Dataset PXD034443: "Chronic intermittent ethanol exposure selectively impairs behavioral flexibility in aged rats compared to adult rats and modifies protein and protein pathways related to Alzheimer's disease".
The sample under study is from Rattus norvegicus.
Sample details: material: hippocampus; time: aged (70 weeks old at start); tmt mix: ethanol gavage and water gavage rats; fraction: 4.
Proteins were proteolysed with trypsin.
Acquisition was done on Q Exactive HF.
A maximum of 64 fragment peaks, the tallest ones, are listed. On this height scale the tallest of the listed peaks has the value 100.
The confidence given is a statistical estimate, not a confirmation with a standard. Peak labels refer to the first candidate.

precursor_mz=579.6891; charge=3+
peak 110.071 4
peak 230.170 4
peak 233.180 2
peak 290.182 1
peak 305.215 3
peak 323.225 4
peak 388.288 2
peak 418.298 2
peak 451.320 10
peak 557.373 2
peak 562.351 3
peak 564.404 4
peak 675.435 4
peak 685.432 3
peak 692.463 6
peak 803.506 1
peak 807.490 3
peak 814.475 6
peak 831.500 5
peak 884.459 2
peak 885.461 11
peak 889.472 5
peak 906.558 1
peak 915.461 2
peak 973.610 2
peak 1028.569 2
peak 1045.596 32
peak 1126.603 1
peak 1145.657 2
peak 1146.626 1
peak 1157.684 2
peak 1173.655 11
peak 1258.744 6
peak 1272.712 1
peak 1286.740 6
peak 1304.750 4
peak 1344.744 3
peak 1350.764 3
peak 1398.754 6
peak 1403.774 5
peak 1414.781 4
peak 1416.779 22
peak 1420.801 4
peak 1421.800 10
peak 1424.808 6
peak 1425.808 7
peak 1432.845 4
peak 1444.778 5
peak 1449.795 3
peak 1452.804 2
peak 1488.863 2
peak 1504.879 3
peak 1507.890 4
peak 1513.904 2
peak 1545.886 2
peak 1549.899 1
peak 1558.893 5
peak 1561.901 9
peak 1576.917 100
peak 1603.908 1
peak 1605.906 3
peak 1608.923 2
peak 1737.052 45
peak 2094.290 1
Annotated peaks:
1737.052  precursor+
1045.596  b6+
1173.655  b7+
451.320  y1+
1258.744  a8+
692.463  y3+
1286.740  b8+
814.475  b4-NH3+
831.500  b4+
564.404  y2+
675.435  y3-NH3+
305.215  intact tag
685.432  b3-NH3+
807.490  y4+
418.298  b1+
1028.569  b6-NH3+
557.373  b2-NH3+
1145.657  y7-H2O+
803.506  a4+
906.558  y5+
1146.626  y7-NH3+
Rank 1: [+304.2071]-LRQEVDQLK[+304.2071] [very strong]
Modified residues: a TMTpro tag on the N-terminus and a TMTpro tag on K9
Calculated monoisotopic mass: 1736.0442 Da
Organism: Rattus norvegicus
Neutral mass: 1736.045 Da
Residues whose order the peaks leave open: R2-E4